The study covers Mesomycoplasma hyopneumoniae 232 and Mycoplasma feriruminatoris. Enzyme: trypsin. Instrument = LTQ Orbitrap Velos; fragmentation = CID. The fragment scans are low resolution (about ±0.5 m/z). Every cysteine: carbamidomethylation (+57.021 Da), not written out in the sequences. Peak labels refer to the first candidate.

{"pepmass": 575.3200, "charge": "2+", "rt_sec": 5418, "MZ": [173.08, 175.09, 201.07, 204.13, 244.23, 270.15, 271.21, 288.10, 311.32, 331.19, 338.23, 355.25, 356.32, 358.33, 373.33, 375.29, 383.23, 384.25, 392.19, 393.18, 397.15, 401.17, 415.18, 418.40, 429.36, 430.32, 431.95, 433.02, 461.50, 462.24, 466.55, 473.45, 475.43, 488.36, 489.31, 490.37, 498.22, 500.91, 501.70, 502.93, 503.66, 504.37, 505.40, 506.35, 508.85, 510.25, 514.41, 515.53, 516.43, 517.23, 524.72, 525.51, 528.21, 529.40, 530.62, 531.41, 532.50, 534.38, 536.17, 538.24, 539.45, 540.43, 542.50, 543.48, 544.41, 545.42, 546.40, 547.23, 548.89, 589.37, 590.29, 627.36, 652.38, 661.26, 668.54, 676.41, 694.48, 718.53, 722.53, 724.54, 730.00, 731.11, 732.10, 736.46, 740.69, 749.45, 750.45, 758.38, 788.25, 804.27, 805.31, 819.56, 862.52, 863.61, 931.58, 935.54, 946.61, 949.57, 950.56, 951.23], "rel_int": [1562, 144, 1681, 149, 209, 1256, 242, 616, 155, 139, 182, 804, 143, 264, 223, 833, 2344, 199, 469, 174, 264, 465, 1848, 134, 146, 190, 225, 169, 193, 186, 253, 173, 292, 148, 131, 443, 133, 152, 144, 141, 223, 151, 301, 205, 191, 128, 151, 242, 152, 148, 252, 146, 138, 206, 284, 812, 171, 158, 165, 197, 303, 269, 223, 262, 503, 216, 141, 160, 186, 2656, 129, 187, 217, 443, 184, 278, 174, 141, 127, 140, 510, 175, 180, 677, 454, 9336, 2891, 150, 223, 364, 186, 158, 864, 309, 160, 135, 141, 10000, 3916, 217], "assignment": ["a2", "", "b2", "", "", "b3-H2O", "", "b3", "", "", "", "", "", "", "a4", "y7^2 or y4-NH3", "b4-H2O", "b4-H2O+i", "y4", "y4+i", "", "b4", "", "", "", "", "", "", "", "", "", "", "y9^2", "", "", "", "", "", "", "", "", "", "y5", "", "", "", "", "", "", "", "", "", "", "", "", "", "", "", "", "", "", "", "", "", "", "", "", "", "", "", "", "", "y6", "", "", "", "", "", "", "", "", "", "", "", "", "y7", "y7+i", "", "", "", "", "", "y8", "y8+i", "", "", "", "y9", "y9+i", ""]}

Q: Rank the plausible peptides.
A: TVSLPFLGMGK (prob. 0.99)

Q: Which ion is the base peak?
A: The ion observed at m/z 949.57 is y9. It represents the last 9 residues (SLPFLGMGK), charge 1+.

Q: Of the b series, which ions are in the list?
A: b2, b3 and b4.

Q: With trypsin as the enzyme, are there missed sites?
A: Zero missed sites.

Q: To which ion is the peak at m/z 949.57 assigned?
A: You are looking at y9 at m/z 949.57, which corresponds to the last 9 residues (SLPFLGMGK), charge 1+.